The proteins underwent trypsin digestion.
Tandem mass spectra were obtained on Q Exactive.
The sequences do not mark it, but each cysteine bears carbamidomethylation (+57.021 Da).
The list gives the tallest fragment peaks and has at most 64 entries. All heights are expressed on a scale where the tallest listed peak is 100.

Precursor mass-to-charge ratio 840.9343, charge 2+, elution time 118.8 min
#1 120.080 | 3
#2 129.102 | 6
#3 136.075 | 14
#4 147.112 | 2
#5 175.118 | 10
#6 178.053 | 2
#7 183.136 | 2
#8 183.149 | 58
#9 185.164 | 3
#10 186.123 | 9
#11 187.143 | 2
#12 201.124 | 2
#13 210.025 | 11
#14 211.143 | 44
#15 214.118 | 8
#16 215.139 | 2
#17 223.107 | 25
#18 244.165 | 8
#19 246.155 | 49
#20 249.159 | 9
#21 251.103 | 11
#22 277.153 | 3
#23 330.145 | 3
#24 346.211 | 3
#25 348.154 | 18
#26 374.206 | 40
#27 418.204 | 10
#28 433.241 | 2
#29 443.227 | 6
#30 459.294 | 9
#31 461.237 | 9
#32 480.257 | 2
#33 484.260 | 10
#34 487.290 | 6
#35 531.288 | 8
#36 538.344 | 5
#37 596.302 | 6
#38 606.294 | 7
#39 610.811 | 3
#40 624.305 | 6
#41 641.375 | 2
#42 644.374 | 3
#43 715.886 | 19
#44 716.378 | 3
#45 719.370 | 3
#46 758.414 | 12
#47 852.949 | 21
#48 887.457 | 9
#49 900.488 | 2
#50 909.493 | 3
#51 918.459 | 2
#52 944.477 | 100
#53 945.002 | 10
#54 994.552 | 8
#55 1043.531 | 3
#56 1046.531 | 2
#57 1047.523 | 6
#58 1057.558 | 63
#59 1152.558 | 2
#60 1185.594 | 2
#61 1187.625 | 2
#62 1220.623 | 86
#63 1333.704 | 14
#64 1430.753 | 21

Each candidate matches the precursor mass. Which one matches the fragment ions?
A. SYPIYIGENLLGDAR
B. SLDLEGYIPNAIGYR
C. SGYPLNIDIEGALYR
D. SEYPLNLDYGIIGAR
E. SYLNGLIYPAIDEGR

It's A: SYPIYIGENLLGDAR.

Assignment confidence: 99%
What each peak is: {"175.118": "y1 +R", "246.155": "y2 +A", "418.204": "y4 +GD", "531.288": "y5 +L", "644.374": "y6 +L", "758.414": "y7 +N", "887.457": "y8 +E", "944.477": "y9 +G", "1057.558": "y10 +I", "1220.623": "y11 +Y", "610.811": "y11++", "1333.704": "y12 +I", "1430.753": "y13 +P", "715.886": "y13++", "251.103": "b2 +SY", "348.154": "b3 +P", "461.237": "b4 +I", "624.305": "b5 +Y", "330.145": "b3-H2O", "443.227": "b4-H2O", "606.294": "b5-H2O", "719.370": "b6-H2O", "223.107": "a2", "433.241": "a4", "596.302": "a5", "183.149": "int PI-CO", "211.143": "int PI", "249.159": "int IY-CO", "277.153": "int IY", "374.206": "int YPI", "487.290": "int PIYI", "136.075": "imm Y"}